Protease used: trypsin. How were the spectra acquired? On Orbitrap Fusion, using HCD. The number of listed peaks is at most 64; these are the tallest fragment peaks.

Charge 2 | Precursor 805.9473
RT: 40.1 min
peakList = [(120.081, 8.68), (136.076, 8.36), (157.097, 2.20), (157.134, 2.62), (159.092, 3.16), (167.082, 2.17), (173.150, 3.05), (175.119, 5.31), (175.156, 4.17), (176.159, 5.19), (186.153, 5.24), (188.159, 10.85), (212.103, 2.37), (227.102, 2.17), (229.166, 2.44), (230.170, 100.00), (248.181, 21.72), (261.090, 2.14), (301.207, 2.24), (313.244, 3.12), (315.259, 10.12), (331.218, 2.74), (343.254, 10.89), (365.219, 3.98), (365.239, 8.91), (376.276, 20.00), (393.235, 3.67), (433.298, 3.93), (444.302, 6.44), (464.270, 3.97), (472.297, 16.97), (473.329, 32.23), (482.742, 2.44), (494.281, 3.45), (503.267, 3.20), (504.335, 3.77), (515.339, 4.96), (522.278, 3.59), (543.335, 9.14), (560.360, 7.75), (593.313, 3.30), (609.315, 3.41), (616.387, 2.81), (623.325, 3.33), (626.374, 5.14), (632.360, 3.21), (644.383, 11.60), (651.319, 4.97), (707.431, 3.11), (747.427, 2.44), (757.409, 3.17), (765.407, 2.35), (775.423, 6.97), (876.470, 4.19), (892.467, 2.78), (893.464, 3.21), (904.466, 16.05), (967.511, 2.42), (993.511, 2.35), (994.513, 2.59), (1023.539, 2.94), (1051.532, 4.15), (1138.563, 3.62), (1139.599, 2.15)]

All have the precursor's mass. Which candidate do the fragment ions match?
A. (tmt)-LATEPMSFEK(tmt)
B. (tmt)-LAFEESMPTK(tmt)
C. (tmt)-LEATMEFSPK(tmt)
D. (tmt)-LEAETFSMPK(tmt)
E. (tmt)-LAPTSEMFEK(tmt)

Answer: C, (tmt)-LEATMEFSPK(tmt). The matched b and y ions number 5 for A, 2 for B, 14 for C, 7 for D and 2 for E.

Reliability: confident, 99%
Fragment matches: 376.276 y1; 473.329 y2; 560.360 y3; 707.431 y4; 967.511 y6; 1139.599 y8; 343.254 b1; 472.297 b2; 543.335 b3; 644.383 b4; 775.423 b5; 904.466 b6; 1051.532 b7; 1138.563 b8; 626.374 b4-H2O; 757.409 b5-H2O; 315.259 a1; 444.302 a2; 515.339 a3; 616.387 a4; 747.427 a5; 876.470 a6; 1023.539 a7; 261.090 ME internal; 120.081 F immonium; 230.170 cleaved tag